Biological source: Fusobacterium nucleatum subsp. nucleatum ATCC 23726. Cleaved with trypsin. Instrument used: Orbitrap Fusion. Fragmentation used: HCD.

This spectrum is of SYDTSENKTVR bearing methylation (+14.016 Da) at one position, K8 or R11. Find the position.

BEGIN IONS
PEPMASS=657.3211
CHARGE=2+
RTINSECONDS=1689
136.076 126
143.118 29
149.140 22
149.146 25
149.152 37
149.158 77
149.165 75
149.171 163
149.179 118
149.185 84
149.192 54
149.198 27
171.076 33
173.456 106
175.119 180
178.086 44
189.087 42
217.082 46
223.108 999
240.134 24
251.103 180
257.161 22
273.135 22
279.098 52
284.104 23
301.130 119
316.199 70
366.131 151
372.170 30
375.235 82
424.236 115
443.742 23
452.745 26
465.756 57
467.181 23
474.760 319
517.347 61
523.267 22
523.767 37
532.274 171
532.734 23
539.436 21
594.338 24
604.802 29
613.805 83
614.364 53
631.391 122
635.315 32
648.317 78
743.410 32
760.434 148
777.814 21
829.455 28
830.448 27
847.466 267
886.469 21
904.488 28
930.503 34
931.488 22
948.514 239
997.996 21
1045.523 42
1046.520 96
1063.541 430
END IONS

The site turns out to be K8: SYDTSENK[+14.0157]TVR. Take y1 at 175.119 and y3 at 375.235: this evidence fits K8 and not R11.

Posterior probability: 90%
Fragment annotation: 136.076: imm(Y); 171.076: int(TS-H2O); 175.119: y1; 189.087: int(TS); 217.082: int(DT); 223.108: a2; 251.103: b2; 257.161: y2-NH3; 279.098: int(YD); 316.199: y5 2+; 366.131: b3; 375.235: y3; 424.236: y7 2+; 465.756: y8-H2O 2+; 467.181: b4; 474.760: y8 2+; 517.347: y4; 523.267: y9-H2O 2+; 532.274: y9 2+; 604.802: y10-H2O 2+; 613.805: y10 2+; 614.364: y5-NH3; 631.391: y5; 648.317: prec-H2O 2+; 743.410: y6-NH3; 760.434: y6; 829.455: y7-H2O; 847.466: y7; 930.503: y8-H2O; 931.488: y8-NH3; 948.514: y8; 1045.523: y9-H2O; 1046.520: y9-NH3; 1063.541: y9